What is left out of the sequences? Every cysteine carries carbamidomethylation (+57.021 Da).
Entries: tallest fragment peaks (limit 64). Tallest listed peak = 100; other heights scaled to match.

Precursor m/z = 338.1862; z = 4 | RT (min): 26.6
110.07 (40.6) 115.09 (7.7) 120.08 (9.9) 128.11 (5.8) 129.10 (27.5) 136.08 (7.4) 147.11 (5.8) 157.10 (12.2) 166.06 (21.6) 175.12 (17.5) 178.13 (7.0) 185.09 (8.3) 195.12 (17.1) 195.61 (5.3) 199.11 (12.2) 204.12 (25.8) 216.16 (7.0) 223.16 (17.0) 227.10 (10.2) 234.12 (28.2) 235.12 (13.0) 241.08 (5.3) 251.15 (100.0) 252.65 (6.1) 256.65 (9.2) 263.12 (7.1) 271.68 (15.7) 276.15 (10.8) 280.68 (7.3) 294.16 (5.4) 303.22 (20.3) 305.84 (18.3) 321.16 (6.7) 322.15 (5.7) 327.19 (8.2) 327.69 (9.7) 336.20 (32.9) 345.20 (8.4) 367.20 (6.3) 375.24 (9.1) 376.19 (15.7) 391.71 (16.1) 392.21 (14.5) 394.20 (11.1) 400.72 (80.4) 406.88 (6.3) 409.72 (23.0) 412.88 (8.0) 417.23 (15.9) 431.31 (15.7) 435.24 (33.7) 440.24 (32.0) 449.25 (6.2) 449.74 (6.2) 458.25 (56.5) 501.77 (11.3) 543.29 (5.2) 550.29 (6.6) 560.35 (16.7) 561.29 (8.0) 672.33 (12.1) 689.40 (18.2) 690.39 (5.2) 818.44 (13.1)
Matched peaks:
- 147.11: y_1
- 303.22: y_2
- 431.31: y_3
- 216.16: y_3²⁺
- 560.35: y_4
- 280.68: y_4²⁺
- 689.40: y_5
- 345.20: y_5²⁺
- 818.44: y_6
- 409.72: y_6²⁺
- 458.25: y_7²⁺
- 305.84: y_7³⁺
- 501.77: y_8²⁺
- 550.29: y_9²⁺
- 367.20: y_9³⁺
- 412.88: y_10³⁺
- 251.15: b_2
- 435.24: b_4
- 129.10: y_1-H2O
- 271.68: y_4-H2O²⁺
- 336.20: y_5-H2O²⁺
- 400.72: y_6-H2O²⁺
- 449.25: y_7-H2O²⁺
- 417.23: b_4-H2O
- 223.16: a_2
- 157.10: internal PS-CO
- 185.09: internal PS
- 199.11: internal PE-CO
- 227.10: internal PE
- 235.12: internal HP
- 322.15: internal HPS
- 543.29: internal EEKR
- 110.07: immonium H
Potential peptides:
* LHPSPEEEKRK (very strong, 99%)
Chemical formula: C58H96N18O19 | Precursor mass error: +4.3 ppm | Matched intensity: 65% | Cleavages seen: 10 of 10 | Protein's organism: Homo sapiens

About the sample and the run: Sample organism: Homo sapiens. Fragmentation | HCD.